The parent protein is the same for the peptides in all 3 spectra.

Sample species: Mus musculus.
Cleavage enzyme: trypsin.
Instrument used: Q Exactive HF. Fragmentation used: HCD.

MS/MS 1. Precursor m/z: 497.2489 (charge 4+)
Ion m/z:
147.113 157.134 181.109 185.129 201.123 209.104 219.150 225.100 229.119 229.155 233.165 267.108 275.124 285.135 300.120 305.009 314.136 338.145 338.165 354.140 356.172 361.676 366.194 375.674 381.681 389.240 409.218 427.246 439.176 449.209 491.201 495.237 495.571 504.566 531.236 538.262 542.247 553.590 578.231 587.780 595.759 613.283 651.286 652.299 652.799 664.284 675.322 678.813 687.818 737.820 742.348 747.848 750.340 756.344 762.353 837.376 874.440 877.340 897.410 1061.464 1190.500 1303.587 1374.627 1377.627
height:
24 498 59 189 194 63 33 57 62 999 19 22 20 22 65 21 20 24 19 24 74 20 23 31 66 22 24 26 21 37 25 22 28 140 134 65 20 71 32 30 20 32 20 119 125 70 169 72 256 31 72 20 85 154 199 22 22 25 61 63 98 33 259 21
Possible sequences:
* AISHEHSPSDLEAHFVPL - secure
Fragment matches: {"157.134": "a2+", "181.109": "internal AH-CO", "185.129": "b2+", "201.123": "internal IS", "209.104": "internal AH", "225.100": "internal SH", "229.119": "internal DL", "229.155": "y2+", "267.108": "internal HE", "285.135": "internal HF", "300.120": "internal PSD", "338.145": "internal EAH", "338.165": "b6++", "354.140": "internal SHE", "356.172": "internal AHF", "381.681": "b7++", "409.218": "b4+", "491.201": "internal SHEH", "504.566": "b14+++", "531.236": "b10++", "538.262": "b5+", "542.247": "internal PSDLE", "553.590": "b15+++", "587.780": "b11++", "613.283": "internal PSDLEA", "652.299": "b12++", "652.799": "b12++ 13C", "675.322": "b6+", "678.813": "b13-H2O++", "687.818": "b13++", "756.344": "b14++", "762.353": "b7+", "1061.464": "b10+", "1303.587": "b12+", "1374.627": "b13+"}

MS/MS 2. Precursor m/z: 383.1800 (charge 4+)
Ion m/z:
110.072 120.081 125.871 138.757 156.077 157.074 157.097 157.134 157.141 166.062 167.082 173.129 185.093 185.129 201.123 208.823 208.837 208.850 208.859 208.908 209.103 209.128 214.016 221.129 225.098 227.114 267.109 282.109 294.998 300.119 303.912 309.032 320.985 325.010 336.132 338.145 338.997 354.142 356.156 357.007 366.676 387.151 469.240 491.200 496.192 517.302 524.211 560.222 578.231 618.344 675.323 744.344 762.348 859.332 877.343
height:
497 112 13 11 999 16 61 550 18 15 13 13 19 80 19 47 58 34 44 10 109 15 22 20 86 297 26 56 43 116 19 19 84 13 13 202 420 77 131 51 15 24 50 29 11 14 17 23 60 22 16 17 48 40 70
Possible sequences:
* AISHEHSPSDLEAH - secure
Fragment matches: {"110.072": "immonium H", "156.077": "y1+", "157.097": "internal SP-CO", "157.134": "a2+", "167.082": "internal SP-H2O", "173.129": "internal IS-CO", "185.093": "internal SP", "185.129": "b2+", "201.123": "internal IS", "209.103": "y2-H2O+", "225.098": "internal SH", "227.114": "y2+", "267.109": "internal HE", "282.109": "internal PSD-H2O", "300.119": "internal PSD", "336.132": "internal SHE-H2O", "338.145": "y3-H2O+", "354.142": "internal SHE", "356.156": "y3+", "387.151": "internal SPSD", "469.240": "y4+", "491.200": "internal SHEH", "675.323": "b6+", "744.344": "b7-H2O+", "762.348": "b7+"}

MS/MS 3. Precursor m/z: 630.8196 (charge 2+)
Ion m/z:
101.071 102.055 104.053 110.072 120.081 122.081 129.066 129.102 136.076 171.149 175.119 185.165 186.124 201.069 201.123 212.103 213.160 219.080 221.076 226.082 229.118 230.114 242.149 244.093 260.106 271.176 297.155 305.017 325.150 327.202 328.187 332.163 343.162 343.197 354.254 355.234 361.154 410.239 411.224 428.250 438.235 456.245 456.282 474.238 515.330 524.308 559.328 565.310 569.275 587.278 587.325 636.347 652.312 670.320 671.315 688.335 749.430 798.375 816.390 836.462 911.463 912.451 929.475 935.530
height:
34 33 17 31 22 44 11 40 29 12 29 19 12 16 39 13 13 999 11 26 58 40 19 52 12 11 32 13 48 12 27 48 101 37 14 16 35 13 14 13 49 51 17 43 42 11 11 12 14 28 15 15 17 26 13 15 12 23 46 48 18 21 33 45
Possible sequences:
* ENVIMTQILPC - secure
Fragment matches: {"101.071": "immonium Q", "102.055": "a1+", "104.053": "immonium M", "185.165": "internal VI-CO", "201.069": "y2-H2O+", "212.103": "internal TQ-H2O", "213.160": "internal VI", "219.080": "y2+", "226.082": "b2-H2O+", "230.114": "internal TQ", "242.149": "internal QI", "244.093": "b2+", "325.150": "b3-H2O+", "327.202": "internal NVI", "332.163": "y3+", "343.162": "b3+", "343.197": "internal TQI", "355.234": "internal QIL", "361.154": "internal MTQ", "428.250": "a4+", "438.235": "b4-H2O+", "456.245": "b4+", "456.282": "internal TQIL", "474.238": "internal IMTQ", "569.275": "b5-H2O+", "670.320": "b6-H2O+", "688.335": "b6+", "798.375": "b7-H2O+", "816.390": "b7+", "911.463": "b8-H2O+", "912.451": "b8-NH3+", "929.475": "b8+"}

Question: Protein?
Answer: Serine/threonine-protein phosphatase 2A 65 kDa regulatory subunit A alpha isoform (Ppp2r1a, Q76MZ3).

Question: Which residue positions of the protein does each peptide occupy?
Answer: AISHEHSPSDLEAH (114-127), AISHEHSPSDLEAHFVPL (114-131), ENVIMTQILPC (319-329).

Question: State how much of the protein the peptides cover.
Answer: They cover 5% of the protein, 29 of its 589 residues.